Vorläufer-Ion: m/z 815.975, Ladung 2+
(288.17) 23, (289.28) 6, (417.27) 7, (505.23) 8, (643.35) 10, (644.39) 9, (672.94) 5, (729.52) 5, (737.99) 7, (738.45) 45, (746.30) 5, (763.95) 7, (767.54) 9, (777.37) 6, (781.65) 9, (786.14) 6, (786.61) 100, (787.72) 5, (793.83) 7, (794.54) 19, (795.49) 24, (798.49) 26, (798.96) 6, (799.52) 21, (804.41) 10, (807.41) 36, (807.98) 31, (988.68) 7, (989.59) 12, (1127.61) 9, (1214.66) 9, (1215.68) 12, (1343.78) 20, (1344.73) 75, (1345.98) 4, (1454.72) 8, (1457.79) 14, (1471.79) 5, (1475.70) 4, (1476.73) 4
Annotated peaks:
y_2: 288.17
y_3: 417.27
b_2: 505.23
y_5: 643.35
precursor-H2O^2: 807.41
b_6: 988.68
b_8: 1214.66
b_9: 1343.78
Matches: {"[TMTpro]-AELTIRPEEIR": "very strong, 98%"}
Calculated mass: 1629.9375 Da | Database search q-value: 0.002 | Source protein: ATP synthase subunit alpha (atpA, A0ABY3WLA3) | Observed mass: 1629.935 Da

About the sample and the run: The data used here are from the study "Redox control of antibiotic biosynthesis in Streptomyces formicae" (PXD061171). Origin (species): Streptomyces formicae. Sample details: material: whole-cell biomass; medium: SFM agar; time: 5 days growth. The peptides come from proteins digested with trypsin. Recorded with CID fragmentation (instrument: Orbitrap Eclipse). The fragment scans are low resolution (about ±0.5 m/z).